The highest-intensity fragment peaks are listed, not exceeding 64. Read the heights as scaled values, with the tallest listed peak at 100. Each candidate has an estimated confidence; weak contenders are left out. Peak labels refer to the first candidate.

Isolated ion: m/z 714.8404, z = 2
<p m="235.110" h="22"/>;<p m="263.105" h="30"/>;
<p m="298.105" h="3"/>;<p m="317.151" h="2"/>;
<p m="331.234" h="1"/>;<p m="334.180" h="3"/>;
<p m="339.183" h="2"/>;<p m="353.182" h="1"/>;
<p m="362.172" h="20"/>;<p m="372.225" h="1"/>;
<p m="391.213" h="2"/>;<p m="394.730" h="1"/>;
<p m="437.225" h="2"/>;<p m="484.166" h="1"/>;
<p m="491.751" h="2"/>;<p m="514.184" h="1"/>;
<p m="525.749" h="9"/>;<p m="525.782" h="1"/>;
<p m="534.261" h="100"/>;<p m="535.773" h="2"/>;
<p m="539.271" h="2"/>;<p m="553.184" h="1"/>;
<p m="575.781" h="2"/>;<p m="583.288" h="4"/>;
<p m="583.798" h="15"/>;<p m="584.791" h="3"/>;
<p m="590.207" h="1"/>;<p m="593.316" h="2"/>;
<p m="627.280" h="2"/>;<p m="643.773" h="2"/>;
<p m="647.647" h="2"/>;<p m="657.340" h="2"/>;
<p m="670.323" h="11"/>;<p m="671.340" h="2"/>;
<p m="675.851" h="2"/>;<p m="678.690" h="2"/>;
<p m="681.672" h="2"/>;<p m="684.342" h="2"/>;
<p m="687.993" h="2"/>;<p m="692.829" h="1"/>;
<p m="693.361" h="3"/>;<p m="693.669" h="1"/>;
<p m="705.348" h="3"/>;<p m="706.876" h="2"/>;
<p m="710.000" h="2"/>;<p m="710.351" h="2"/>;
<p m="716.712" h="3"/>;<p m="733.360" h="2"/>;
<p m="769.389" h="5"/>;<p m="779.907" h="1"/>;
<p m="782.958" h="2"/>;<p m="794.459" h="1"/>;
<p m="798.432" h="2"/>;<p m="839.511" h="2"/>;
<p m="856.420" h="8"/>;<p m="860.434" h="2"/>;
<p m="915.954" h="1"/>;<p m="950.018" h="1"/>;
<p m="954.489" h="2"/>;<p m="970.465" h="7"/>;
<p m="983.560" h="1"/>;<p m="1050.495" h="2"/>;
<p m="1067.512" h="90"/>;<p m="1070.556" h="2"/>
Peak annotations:
583.288 y4+
670.323 y5+ +S
769.389 y6+ +V
856.420 y7+ +S
970.465 y8+ +N
1067.512 y9+ +P
534.261 y9++
583.798 y10++ +V
657.340 y11++ +F
263.105 b2+ +DF
362.172 b3+ +V
1050.495 y9-NH3+
525.749 y9-NH3++
235.110 a2+
334.180 a3+
Matches: {"DFVPNSVSFSW(ox)K": "70%", "none of these": "30%"}
Precursor neutral mass: 1427.666 Da

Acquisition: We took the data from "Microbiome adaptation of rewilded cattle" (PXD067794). The sample originates from Bos taurus. The proteins were cleaved with trypsin. The measurements were made on timsTOF Pro.